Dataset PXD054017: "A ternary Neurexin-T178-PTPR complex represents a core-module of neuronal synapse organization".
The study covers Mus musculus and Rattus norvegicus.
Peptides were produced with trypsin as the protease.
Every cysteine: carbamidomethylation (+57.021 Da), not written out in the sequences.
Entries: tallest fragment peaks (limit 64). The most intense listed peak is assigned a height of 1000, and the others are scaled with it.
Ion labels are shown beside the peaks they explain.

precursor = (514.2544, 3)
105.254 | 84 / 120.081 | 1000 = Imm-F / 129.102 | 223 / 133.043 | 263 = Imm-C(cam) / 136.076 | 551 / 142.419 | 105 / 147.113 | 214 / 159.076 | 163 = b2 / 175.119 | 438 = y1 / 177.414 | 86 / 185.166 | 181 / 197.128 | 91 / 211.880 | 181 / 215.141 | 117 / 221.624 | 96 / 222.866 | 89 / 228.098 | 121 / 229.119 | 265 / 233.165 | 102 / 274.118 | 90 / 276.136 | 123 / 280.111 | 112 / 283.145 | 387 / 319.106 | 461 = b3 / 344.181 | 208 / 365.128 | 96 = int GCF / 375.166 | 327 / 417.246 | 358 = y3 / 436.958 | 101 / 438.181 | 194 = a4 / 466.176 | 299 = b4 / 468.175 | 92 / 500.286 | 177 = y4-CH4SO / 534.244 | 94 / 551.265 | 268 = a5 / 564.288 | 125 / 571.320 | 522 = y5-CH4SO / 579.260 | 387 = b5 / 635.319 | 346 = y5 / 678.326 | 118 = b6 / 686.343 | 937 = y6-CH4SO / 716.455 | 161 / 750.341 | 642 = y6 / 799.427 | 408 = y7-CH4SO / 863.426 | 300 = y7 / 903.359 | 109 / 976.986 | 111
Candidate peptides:
- TGCFIVIDAM(+15.99)LER, confident
Mods: oxidation on M10
Formula: C66H109N17O21S2
Theoretical neutral mass: 1539.7425 Da
Backbone bonds with an ion: 9 of 12
Neutral mass: 1539.741 Da